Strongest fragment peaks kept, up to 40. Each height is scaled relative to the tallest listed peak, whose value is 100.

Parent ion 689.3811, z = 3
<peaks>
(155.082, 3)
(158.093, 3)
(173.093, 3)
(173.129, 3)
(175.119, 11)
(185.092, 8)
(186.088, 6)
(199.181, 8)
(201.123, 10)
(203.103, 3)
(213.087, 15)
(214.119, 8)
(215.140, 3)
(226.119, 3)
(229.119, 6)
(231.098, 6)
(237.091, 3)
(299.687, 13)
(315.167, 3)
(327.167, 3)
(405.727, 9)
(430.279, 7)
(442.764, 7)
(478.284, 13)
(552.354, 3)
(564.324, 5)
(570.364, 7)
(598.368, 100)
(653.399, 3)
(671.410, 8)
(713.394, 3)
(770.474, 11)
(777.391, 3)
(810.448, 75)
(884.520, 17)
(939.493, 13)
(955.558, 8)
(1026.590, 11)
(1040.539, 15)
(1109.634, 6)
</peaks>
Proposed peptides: {"KLGATVTVNAATEPDPAAAIR": "99%"}
Molecular formula: C89H152N26O30; Calculated mass: 2065.1168 Da; Mass error: +2.3 ppm; Matched intensity: 94%; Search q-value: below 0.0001; Precursor neutral mass: 2065.121 Da
Marked peaks: 175.119 = y1 +R, 430.279 = y4 +AAI, 598.368 = y6 +PA, 299.687 = y6++, 713.394 = y7 +D, 810.448 = y8 +P, 405.727 = y8++, 939.493 = y9 +E, 1040.539 = y10 +T, 570.364 = b6, 671.410 = b7 +T, 770.474 = b8 +V, 884.520 = b9 +N, 442.764 = b9++, 955.558 = b10 +A, 478.284 = b10++, 1026.590 = b11 +A, 564.324 = b12++ +T, 158.093 = y1-NH3, 552.354 = b6-H2O, 653.399 = b7-H2O, 1109.634 = b12-H2O, 155.082 = int. AT-H2O, 173.093 = int. AT, 173.129 = int. TV-CO, 185.092 = int. PD-CO, 186.088 = int. NA, 201.123 = int. TV, 203.103 = int. TE-CO, 213.087 = int. PD, 214.119 = int. VN, 231.098 = int. TE, 315.167 = int. TVN

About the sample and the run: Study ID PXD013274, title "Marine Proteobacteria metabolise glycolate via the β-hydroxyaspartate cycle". Organism(s): Paracoccus denitrificans PD1222. The sample: strain: PD1222; material: cells; time: mid-exponential phase; extract: SDS lysate, tryptic peptides (SP3). The proteins had been digested by trypsin. The spectra were recorded on Q Exactive.